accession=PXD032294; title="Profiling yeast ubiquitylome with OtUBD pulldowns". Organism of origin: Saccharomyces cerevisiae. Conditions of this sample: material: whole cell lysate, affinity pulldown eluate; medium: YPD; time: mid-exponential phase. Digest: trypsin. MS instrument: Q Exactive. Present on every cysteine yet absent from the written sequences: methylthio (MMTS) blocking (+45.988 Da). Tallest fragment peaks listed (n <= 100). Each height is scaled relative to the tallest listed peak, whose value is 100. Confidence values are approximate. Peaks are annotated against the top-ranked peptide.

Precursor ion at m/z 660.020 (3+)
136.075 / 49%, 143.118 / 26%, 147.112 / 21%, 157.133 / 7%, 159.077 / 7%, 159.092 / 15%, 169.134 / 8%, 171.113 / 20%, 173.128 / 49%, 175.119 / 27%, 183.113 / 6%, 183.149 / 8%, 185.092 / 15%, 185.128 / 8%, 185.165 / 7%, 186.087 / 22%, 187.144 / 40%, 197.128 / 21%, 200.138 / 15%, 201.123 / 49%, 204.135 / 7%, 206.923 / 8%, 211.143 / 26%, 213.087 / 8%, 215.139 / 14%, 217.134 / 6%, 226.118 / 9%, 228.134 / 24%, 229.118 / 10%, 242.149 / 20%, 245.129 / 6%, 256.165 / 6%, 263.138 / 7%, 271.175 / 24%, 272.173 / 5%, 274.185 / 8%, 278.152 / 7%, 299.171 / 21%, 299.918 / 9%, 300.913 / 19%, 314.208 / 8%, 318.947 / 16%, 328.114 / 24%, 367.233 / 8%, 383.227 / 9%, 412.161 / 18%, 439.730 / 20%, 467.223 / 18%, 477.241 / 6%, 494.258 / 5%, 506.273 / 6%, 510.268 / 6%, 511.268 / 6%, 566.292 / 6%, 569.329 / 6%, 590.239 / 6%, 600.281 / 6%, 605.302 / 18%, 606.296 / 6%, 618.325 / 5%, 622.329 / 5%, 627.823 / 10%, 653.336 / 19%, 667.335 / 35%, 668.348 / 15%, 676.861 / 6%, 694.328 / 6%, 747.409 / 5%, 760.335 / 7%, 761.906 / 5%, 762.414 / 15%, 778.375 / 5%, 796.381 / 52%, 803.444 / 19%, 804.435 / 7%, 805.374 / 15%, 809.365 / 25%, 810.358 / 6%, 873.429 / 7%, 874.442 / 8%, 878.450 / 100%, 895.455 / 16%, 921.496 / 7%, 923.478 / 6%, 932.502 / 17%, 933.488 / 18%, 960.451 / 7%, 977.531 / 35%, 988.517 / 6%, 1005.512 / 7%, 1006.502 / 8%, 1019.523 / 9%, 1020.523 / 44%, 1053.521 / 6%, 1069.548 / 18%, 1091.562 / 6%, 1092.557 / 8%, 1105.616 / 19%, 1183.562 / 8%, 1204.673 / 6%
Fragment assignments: 136.075 = Imm-Y | 175.119 = y(1) | 183.149 = a(2) | 211.143 = b(2) | 245.129 = y(4)-NH3²⁺ | 272.173 = y(2) | 328.114 = PDD internal | 439.730 = y(7)²⁺ | 506.273 = y(4) | 653.336 = y(5) | 873.429 = b(8) | 878.450 = y(7) | 977.531 = y(8) | 1105.616 = y(9) | 1204.673 = y(10)
Proposed peptides:
- LPDDYVAVKVPQFSFPR - near certain, 99%
Modifications: none
Explained intensity: 24%
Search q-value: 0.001
Source protein: Multifunctional protein URA2 (URA2, P07259)
Residues whose order the peaks leave open: L1-P2, D3-A7, P11-Q12, S14-F15